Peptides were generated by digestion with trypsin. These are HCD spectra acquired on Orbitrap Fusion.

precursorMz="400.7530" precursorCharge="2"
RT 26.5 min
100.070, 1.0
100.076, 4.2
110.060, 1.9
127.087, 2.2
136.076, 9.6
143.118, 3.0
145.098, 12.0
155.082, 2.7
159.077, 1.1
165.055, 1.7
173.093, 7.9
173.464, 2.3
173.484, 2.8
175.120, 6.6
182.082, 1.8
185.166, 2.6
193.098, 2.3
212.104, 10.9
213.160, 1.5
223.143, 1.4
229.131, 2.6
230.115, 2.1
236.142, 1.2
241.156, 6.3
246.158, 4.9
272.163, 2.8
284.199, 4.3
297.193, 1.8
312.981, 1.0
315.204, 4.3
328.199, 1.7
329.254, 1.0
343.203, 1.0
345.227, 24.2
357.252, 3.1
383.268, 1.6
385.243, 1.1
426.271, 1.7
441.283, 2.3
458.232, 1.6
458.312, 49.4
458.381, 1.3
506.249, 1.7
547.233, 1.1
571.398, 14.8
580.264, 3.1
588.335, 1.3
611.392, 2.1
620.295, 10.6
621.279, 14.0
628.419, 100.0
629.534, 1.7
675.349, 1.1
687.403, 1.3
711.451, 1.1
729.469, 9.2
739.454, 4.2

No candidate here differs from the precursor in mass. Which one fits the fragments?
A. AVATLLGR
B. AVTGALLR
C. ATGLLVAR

Selected: C, ATGLLVAR.

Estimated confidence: 99%
Peak labels: 628.419 is y6+; 458.312 is y4+; 345.227 is y3+; 571.398 is y5+; 145.098 is a2+; 212.104 is b3-H2O+; 729.469 is y7+; 173.093 is b2+; 175.120 is y1+; 246.158 is y2+; 284.199 is internal-GLL; 315.204 is a4+; 272.163 is internal-TGL; 155.082 is b2-H2O+; 229.131 is y2-NH3+; 185.166 is internal-LV-CO; 441.283 is y4-NH3+; 611.392 is y6-NH3+; 230.115 is b3+; 328.199 is y3-NH3+; 383.268 is internal-GLLV; 213.160 is internal-LV; 711.451 is y7-H2O+; 159.077 is internal-TG; 343.203 is b4+